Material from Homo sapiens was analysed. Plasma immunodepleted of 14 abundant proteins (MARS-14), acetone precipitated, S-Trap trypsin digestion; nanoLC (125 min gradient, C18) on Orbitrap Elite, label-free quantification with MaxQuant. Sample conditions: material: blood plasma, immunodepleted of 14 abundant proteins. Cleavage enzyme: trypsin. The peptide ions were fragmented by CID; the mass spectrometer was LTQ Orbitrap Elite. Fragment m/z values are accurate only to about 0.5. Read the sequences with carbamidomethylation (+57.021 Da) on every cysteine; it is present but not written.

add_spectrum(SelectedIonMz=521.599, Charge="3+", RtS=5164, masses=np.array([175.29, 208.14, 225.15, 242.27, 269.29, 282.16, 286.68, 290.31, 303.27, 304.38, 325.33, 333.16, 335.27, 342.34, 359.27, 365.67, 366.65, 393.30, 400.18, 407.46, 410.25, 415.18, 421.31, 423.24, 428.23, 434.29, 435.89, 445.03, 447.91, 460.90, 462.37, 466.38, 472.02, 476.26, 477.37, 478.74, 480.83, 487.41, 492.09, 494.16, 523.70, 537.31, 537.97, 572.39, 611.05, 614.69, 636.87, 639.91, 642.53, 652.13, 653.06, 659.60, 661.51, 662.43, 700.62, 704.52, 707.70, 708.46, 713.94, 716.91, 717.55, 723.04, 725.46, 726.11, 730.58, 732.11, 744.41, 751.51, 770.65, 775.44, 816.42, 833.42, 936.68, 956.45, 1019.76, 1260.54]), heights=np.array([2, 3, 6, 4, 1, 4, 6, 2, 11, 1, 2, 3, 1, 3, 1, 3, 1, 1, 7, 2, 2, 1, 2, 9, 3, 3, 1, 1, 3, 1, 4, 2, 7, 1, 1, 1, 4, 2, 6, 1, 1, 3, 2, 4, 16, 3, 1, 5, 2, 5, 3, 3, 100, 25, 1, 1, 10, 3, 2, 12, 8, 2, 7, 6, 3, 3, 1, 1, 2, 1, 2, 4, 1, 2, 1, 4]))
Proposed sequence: LQTFLDDASPGDKR [secure, 99%]
Elemental formula: C67H107N19O24
Calculated monoisotopic mass: 1561.7736 Da
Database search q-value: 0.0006
Taxon: Homo sapiens
Cleavage: one end was not made by the enzyme
Stretches of unproven order: A8-S9, P10-D12
Fragment annotation:
175.29  y1
303.27  y2
572.39  y5
286.68  y5(2+)
730.58  y7
365.67  y7(2+)
423.24  y8(2+)
480.83  y9(2+)
537.31  y10(2+)
611.05  y11(2+)
661.51  y12(2+)
725.46  y13(2+)
242.27  b2
833.42  b7
1260.54  b12
400.18  y3-18
225.15  b2-17
325.33  b3-18
487.41  b9-18(2+)
462.37  a4